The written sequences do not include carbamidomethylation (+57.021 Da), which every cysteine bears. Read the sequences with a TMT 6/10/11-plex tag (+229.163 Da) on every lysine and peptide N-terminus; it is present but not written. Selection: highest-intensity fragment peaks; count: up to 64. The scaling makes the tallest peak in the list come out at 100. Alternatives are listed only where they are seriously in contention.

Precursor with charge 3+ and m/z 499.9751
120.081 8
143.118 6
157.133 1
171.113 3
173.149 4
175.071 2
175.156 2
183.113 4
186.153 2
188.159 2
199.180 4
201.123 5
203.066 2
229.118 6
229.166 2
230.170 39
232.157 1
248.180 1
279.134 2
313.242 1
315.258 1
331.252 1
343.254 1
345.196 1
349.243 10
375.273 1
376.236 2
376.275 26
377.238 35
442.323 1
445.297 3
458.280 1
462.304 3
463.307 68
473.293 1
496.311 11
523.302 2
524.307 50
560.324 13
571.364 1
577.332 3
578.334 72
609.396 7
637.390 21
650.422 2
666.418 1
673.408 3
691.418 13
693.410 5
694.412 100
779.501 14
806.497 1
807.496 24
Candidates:
1) FFIGLLDSK - very strong
Modified residues: only the fixed ones
Molecular formula: C67[13C]8H118N12[15N]2O17
Calculated monoisotopic mass: 1496.9008 Da
Share of listed intensity explained: 91%
Bond coverage: 8 of 8
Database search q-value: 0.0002
Peak labels:
120.081 8 immonium F
143.118 6 int. IG-CO
157.133 1 ?
171.113 3 int. IG
173.149 4 ?
175.071 2 int. DS-CO
175.156 2 ?
183.113 4 ?
186.153 2 ?
188.159 2 ?
199.180 4 ?
201.123 5 int. LD-CO
203.066 2 int. DS
229.118 6 int. LD
229.166 2 ?
230.170 39 whole tag
232.157 1 y(2)^2+
248.180 1 ?
279.134 2 ?
313.242 1 ?
315.258 1 ?
331.252 1 ?
343.254 1 ?
345.196 1 ?
349.243 10 a(1)
375.273 1 ?
376.236 2 ?
376.275 26 y(1)
377.238 35 b(1)
442.323 1 ?
445.297 3 y(2)-H2O
458.280 1 ?
462.304 3 ?
463.307 68 y(2)
473.293 1 ?
496.311 11 a(2)
523.302 2 ?
524.307 50 b(2)
560.324 13 y(3)-H2O
571.364 1 ?
577.332 3 ?
578.334 72 y(3)
609.396 7 a(3)
637.390 21 b(3)
650.422 2 ?
666.418 1 a(4)
673.408 3 y(4)-H2O
691.418 13 y(4)
693.410 5 ?
694.412 100 b(4)
779.501 14 a(5)
806.497 1 ?
807.496 24 b(5)

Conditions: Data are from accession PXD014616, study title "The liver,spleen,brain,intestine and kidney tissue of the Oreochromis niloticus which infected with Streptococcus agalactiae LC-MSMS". The sample analysed here came from Oreochromis niloticus niloticus. Sample details: fraction: 10. Protein cleavage by trypsin. The peptide ions were fragmented by HCD; the mass spectrometer was Q Exactive.